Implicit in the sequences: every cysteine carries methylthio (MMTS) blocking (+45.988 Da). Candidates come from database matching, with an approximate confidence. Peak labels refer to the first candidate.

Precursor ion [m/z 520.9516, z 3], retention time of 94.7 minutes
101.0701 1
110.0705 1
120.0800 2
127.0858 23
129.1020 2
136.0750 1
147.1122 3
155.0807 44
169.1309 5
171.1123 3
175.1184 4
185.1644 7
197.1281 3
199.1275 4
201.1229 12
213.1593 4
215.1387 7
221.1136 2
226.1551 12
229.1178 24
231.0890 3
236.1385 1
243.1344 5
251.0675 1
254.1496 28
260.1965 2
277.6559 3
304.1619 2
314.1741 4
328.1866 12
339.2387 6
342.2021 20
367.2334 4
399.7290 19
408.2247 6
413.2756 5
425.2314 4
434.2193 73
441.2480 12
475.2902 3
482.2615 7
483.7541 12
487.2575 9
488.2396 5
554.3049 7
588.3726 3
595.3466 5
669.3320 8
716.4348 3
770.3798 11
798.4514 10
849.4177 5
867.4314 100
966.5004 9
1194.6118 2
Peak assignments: 175.1184 = y1 +R | 304.1619 = y2 +E | 221.1136 = y3++ +H | 554.3049 = y4 +I | 277.6559 = y4++ | 669.3320 = y5 +D | 770.3798 = y6 +T | 867.4314 = y7 +P | 434.2193 = y7++ | 966.5004 = y8 +V | 483.7541 = y8++ | 1194.6118 = y10 +DI | 155.0807 = b2 +GP | 254.1496 = b3 +V | 367.2334 = b4 +L | 482.2615 = b5 +D | 595.3466 = b6 +I | 849.4177 = y7-H2O | 236.1385 = b3-H2O | 127.0858 = a2 | 226.1551 = a3 | 339.2387 = a4 | 185.1644 = internal VL-CO | 197.1281 = internal PV | 201.1229 = internal LD-CO | 213.1593 = internal VL | 229.1178 = internal LD | 328.1866 = internal VLD | 342.2021 = internal LDI | 110.0705 = immonium H
Match: GPVLDIVPTDIHER (99%)
Modifications: none
Molecular formula: C69H113N19O22
Monoisotopic mass: 1559.8308 Da
Explained intensity: 79%
Bonds covered: 12 of 13

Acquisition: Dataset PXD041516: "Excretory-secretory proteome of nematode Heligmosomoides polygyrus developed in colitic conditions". The sample was prepared from Heligmosomoides polygyrus bakeri. L4 larvae collected 6 days post infection, cultured in vitro by sex; excretory-secretory proteins trypsin digested; LC-MS/MS on LTQ Orbitrap Elite (HCD); Mascot search against NCBInr Nematoda. Digest: trypsin. These spectra were measured on LTQ Orbitrap Elite.